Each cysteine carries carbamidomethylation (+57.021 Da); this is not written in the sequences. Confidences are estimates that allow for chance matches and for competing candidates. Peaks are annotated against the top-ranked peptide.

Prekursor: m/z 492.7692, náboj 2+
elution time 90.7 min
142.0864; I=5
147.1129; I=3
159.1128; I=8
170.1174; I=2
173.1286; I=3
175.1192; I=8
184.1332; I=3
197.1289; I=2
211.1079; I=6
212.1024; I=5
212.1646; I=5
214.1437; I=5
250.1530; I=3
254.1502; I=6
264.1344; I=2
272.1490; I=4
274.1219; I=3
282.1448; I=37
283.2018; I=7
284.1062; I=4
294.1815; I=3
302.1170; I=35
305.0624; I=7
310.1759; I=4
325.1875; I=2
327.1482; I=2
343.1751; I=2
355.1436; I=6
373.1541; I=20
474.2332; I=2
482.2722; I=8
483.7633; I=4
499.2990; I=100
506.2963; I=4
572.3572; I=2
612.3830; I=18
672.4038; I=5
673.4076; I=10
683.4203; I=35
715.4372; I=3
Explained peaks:
  142.09 b1
  175.12 y1
  212.10 int(PN)
  250.15 y4++
  274.12 a2
  284.11 b2-H2O
  302.12 b2
  325.19 int(IPN)
  355.14 b3-H2O
  373.15 b3
  482.27 y4-NH3
  483.76 parent-H2O++
  499.30 y4
  612.38 y5
  683.42 y6
Sequences that fit:
- [Formyl]-LCAIPNLR (0.90)
Mods: formylation on the N-terminus; Elemental formula: C42H73N13O12S; Monoisotopic mass: 983.5222 Da; Share of listed intensity explained: 65%

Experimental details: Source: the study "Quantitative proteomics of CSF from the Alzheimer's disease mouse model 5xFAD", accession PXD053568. Species of origin: Mus musculus. Sample details: material: cerebrospinal fluid. Cleaved with trypsin. How were the spectra acquired? On Q Exactive HF, using HCD.